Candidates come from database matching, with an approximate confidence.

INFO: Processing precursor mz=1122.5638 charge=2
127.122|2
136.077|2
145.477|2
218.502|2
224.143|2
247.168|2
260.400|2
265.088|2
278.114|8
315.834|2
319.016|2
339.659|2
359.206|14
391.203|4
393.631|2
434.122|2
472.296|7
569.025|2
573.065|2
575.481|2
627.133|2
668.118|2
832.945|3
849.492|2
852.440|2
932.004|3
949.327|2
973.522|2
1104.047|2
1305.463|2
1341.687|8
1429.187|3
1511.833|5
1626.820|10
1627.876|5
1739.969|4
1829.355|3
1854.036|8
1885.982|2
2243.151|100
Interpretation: YNINLN[Deamidated]GIEDFTTYLLPSR
Confidence: more likely than not, 80%
Next best: something unlisted (less likely, 20%)
Observed mass: 2243.113 Da
Annotated peaks: 136.077 = imm Y, 278.114 = b2, 359.206 = y3, 391.203 = b3, 472.296 = y4, 849.492 = y7, 1341.687 = y11, 1626.820 = y14

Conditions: The analysed material came from Diplonema papillatum. Experimental condition: strain: ATCC 50162; material: cells; medium: ocean salt medium with 1% horse serum and 0.04% yeast extract; time: late exponential phase. enzyme=trypsin. Mass spectrometer: LTQ Orbitrap Elite. Charge deconvolution was applied to those fragments whose charge was readable.